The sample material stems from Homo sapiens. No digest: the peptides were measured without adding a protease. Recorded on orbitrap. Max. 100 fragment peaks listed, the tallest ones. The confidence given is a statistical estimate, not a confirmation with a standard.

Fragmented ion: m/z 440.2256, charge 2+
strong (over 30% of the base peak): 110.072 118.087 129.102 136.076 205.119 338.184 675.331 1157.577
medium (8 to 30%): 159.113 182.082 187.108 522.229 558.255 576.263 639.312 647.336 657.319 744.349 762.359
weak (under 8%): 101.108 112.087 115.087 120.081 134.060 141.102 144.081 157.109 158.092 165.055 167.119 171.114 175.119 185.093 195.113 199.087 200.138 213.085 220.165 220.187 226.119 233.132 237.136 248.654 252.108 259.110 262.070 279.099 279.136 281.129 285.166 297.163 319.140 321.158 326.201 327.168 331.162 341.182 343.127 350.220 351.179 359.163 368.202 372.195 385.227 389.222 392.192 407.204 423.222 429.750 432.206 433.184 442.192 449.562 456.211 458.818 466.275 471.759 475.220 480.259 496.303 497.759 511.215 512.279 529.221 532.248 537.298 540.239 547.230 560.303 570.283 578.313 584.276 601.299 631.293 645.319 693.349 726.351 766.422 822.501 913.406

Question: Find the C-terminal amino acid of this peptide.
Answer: It is valine (V).

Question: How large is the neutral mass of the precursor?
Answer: 878.437 Da = 2 × (m/z − 1.00728).

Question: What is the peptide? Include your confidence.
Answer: KSDGSTVSV
Est. probability: 99%
Close rivals: none

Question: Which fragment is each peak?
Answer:
a1 101.11
y1 118.09
y2-18 187.11
y2 205.12
b3 331.16
b5 475.22
b6-18 558.26
b6 576.26
a7 647.34
b7-18 657.32
b7 675.33
b8-18 744.35
b8 762.36

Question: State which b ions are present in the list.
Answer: b3, b5, b6, b7 and b8.

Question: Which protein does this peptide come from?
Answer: Plasminogen activator inhibitor 1 (SERPINE1, P05121), residues 214 to 222.

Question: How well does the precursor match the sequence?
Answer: The m/z should be 440.2245 in theory, so the error is +2.4 ppm.